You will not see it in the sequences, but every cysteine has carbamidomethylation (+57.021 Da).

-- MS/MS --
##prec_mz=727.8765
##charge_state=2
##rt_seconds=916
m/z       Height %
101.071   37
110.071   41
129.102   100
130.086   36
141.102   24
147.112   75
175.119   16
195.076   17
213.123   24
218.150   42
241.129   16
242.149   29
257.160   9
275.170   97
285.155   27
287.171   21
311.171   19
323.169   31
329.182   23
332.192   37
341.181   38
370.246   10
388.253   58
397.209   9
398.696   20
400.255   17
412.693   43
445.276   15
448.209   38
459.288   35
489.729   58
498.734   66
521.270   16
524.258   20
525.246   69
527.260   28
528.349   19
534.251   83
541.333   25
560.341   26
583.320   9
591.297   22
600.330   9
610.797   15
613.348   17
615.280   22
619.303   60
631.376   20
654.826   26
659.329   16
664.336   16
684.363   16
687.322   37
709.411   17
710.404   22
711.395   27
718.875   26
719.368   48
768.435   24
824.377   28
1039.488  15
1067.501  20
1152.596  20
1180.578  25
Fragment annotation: 129.102 y1-H2O+ | 275.170 y3+ | 534.251 b9++ | 147.112 y1+ | 525.246 b9-H2O++ | 498.734 b8++ | 619.303 b11++ | 388.253 y4+ | 489.729 b8-H2O++ | 719.368 parent-NH3++ | 412.693 b6++ | 218.150 y2+ | 110.071 imm H | 448.209 b7++ | 687.322 b5+ | 130.086 y1-NH3+ | 459.288 y5+ | 242.149 internal-ALG | 824.377 b6+ | 718.875 parent-H2O++ | 560.341 y6+ | 654.826 b12++ | 1180.578 b10+ | 768.435 y8+ | 1067.501 b9+ | 631.376 y7+ | 524.258 b4+ | 659.329 a5+ | 241.129 b2-NH3+ | 610.797 b11-NH3++ | 370.246 y4-H2O+ | 257.160 y3-H2O+
Rank 1: TREHYHATALGAK (0.99)
PTMs: none | Chemical formula: C63H99N21O19 | Monoisotopic mass: 1453.7426 Da | Precursor error: -2.9 ppm | Backbone bonds with an ion: 9 of 12 | Species: Homo sapiens | Neutral mass: 1453.738 Da

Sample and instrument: The sample was obtained from Homo sapiens. The sample: run type: fraction series; strain: MHCC97H; material: cells; health: hepatocellular carcinoma; method: Q Exactive, data-dependent LC-MS/MS. Ion dissociation was performed by HCD.